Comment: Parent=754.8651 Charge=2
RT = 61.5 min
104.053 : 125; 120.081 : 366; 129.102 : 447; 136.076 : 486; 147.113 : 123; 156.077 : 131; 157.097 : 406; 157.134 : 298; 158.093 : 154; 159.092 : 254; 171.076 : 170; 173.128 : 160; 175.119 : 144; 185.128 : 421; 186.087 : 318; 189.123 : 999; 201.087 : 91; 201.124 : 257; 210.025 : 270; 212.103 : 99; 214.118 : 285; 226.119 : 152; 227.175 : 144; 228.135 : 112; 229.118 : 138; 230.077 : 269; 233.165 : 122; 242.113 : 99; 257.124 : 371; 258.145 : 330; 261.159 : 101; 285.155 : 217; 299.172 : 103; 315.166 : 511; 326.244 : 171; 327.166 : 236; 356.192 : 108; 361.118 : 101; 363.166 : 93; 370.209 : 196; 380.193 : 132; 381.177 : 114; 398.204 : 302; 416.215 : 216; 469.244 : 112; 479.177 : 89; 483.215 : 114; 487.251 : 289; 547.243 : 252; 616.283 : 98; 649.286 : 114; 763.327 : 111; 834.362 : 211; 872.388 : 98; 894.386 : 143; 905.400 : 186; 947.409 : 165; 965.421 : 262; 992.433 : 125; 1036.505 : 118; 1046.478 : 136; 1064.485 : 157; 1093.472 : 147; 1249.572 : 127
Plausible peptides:
1) GVTSAADYEAVNAALG, probability 50%
2) GVTSAADYEAVNAAIG, probability 50%
Measured neutral mass: 1507.716 Da
Peak identities (first sequence): 129.102 a2+; 136.076 imm(Y); 157.097 b2+; 189.123 y2+; 257.124 internal NAA; 258.145 b3+; 285.155 internal AVN; 327.166 b4-H2O+; 356.192 internal AVNA; 370.209 internal NAAL; 398.204 b5-H2O+; 416.215 b5+; 469.244 b6-H2O+; 479.177 internal ADYE; 487.251 b6+; 894.386 b9+; 947.409 b10-H2O+; 965.421 b10+; 1046.478 b11-H2O+; 1064.485 b11+; 1249.572 b13+

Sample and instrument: The protein sample was treated with trypsin for digestion. Setup: Q Exactive, HCD.